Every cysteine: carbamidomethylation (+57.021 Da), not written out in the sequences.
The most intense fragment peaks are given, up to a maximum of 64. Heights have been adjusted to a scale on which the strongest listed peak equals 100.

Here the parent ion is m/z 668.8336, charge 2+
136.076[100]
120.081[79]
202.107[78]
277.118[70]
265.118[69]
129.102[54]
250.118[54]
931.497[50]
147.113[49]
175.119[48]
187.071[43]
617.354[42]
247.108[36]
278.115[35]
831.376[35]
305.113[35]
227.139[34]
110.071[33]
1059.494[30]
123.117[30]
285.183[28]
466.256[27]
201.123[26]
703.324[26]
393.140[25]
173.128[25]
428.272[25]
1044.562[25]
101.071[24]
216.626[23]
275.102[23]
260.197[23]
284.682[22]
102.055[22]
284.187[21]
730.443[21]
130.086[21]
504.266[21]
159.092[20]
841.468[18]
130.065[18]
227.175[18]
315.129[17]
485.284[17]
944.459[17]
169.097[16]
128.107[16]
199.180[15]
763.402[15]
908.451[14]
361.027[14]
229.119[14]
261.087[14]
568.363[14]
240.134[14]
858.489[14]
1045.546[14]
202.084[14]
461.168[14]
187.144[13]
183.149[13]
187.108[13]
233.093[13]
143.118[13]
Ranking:
  EYGEQILDEIK, probability 99%
PTMs: none
Calculated monoisotopic mass: 1335.6558 Da
Matched intensity: 31%
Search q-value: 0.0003
From protein: Serine/threonine-protein kinase Nek3 (Nek3, Q9R0A5)
Residues: 270-280
Precursor neutral mass: 1335.653 Da
Residues the ladder does not order: E1-Y2, G3-E4, D8-E9
Fragment matches: 101.071 immonium Q; 102.055 a1; 129.102 y1-H2O; 130.086 y1-NH3; 136.076 immonium Y; 147.113 y1; 260.197 y2; 265.118 a2; 275.102 b2-H2O; 315.129 GEQ internal; 461.168 b4-H2O; 504.266 y4; 617.354 y5; 730.443 y6; 841.468 y7-NH3; 858.489 y7; 1044.562 y9
Likely interfering peptide: NYDIQYFSMR, 2+, precursor 668.80. Ions: 175.119 y1; 278.115 b2; 393.140 b3; 703.324 y5; 831.376 y6; 1059.494 y8

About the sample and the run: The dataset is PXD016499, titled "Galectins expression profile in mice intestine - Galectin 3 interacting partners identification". Sample organism: Mus musculus. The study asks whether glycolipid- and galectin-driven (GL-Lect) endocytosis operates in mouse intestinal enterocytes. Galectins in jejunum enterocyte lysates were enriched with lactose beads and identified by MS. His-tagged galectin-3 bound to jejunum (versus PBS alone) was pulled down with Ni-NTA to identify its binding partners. Recorded for this sample: strain: C57BL/6; material: jejunum enterocytes. Proteolytic enzyme: trypsin. Frag. method: HCD.